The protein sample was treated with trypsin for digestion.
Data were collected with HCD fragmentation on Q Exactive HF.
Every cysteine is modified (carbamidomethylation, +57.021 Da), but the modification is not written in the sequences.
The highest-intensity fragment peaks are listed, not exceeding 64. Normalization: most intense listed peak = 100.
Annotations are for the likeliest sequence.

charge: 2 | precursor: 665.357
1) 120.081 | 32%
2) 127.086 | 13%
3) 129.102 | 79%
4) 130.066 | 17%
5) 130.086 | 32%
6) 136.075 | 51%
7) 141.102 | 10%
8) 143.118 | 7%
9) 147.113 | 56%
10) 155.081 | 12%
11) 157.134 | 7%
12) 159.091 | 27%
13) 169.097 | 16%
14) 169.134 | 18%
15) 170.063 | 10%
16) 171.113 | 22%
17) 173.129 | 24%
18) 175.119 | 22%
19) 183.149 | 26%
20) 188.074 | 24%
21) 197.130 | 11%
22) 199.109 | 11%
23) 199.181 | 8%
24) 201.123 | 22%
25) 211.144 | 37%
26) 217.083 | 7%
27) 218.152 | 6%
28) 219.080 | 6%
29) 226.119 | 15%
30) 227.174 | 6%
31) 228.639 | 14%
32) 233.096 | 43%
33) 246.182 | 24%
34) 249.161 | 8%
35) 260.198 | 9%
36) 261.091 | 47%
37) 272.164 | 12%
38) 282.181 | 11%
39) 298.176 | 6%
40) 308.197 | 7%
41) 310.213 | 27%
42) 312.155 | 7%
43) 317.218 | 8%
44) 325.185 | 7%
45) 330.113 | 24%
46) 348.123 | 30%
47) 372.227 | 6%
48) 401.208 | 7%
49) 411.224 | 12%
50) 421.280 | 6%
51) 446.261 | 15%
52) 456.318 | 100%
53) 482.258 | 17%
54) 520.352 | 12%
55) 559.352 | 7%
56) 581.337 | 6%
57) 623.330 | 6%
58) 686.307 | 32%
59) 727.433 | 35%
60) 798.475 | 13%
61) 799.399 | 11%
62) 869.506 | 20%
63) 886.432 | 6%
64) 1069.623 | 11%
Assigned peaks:
147.113: y(1) +K
246.182: y(2) +V
317.218: y(3) +A
446.261: y(4) +E
559.352: y(5) +I
727.433: y(7) +PA
798.475: y(8) +A
869.506: y(9) +A
1069.623: y(11) +SL
261.091: b(2) +ME
348.123: b(3) +S
129.102: y(1)-H2O
130.086: y(1)-NH3
330.113: b(3)-H2O
233.096: a(2)
282.181: int(PAI)
411.224: int(PAIE)
482.258: int(PAIEA)
Proposed peptides:
  MESLAAPAIEAVK	99%
PTMs: none | Calculated mass: 1328.7010 Da | Observed mass: 1328.699 Da | Residues whose order the peaks leave open: M1-E2, P7-A8